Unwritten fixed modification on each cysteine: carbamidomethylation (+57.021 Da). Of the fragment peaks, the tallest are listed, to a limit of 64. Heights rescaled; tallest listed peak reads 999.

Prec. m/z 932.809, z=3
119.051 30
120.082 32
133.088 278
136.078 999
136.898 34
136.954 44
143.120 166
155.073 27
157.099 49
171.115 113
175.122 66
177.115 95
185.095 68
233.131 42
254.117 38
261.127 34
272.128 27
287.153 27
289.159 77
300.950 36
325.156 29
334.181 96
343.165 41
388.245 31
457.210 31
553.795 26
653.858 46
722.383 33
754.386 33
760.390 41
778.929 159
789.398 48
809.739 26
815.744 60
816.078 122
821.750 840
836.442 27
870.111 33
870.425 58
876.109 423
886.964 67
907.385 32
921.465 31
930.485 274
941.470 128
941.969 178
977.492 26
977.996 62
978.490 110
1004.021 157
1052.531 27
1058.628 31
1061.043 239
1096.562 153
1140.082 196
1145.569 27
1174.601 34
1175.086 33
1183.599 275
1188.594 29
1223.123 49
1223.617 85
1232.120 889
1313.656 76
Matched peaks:
175.122 y1
388.245 y3
553.795 y9 2+
653.858 y11 2+
722.383 y12 2+
778.929 y13 2+
836.442 y14 2+
886.964 y15 2+
930.485 y16 2+
1004.021 y17 2+
1061.043 y18 2+
1096.562 y19 2+
1140.082 y20 2+
1183.599 y21 2+
1232.120 y22 2+
821.750 y22 3+
1313.656 y23 2+
876.109 y23 3+
171.115 b2
334.181 b3
1052.531 y18-NH3 2+
1174.601 y21-H2O 2+
1175.086 y21-NH3 2+
1223.123 y22-H2O 2+
1223.617 y22-NH3 2+
143.120 a2
157.099 int PS-CO
185.095 int PS
233.131 int YP-CO
254.117 int PSS-H2O
261.127 int YP
272.128 int PSS
343.165 int PSSA
457.210 int PSSAN
120.082 imm(F)
136.078 imm(Y)
ID: GIYPSSANFSTDLHSLGQYIQEGRR
Assignment confidence: 99%
Formula: C122H186N36O40; Backbone bonds with an ion: 16 of 24; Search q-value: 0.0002

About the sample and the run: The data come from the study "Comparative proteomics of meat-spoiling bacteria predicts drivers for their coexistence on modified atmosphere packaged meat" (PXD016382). The sample: material: bacterial cells; medium: meat simulation medium; time: exponential growth phase. Protease for the digest: trypsin. Which instrument and fragmentation? Q Exactive HF-X and HCD.